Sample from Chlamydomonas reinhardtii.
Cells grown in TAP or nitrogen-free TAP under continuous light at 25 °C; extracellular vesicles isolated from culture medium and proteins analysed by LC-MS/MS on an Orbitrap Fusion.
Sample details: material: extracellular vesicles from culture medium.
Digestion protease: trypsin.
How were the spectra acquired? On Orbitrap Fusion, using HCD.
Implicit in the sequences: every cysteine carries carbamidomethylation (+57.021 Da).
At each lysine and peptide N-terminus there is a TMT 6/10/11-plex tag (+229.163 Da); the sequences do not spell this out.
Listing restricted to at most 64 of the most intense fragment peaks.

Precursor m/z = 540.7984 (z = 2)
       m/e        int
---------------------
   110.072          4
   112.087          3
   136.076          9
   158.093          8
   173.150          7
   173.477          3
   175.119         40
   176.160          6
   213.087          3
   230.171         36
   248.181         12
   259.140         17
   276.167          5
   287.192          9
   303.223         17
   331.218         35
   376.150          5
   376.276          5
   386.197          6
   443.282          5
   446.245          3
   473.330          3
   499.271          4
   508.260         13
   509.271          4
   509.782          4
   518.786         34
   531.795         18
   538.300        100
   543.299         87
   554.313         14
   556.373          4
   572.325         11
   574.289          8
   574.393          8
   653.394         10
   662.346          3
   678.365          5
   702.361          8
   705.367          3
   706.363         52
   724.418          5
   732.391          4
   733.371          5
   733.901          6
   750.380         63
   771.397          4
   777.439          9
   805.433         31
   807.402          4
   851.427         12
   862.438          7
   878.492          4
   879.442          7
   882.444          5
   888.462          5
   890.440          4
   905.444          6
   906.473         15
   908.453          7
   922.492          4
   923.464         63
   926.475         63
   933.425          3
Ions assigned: Imm-R-NH3 at 112.087 | Imm-Y at 136.076 | y1-NH3 at 158.093 | y1 at 175.119 | internal PD at 213.087 | whole tag at 230.171 | y2-NH3 at 259.140 | y2 at 276.167 | a1 at 303.223 | b1 at 331.218 | internal PDY at 376.150 | prec-H2O^2 at 531.795 | y4 at 538.300 | b3 at 543.299 | a4 at 678.365 | b4 at 706.363 | y6 at 750.380 | a5 at 777.439 | b5 at 805.433 | b6-H2O at 888.462 | b6 at 906.473
Top hit: TPDYVTR
Estimated confidence: 95%
Other possibilities: none in contention
Modified residues: only the fixed ones | Calculated monoisotopic mass: 1079.5814 Da | Precursor error: +0.8 ppm | Cleavages seen: 5 of 6 | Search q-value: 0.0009 | Species: Chlamydomonas reinhardtii | Measured neutral mass: 1079.582 Da | Order taken from the database: P2-D3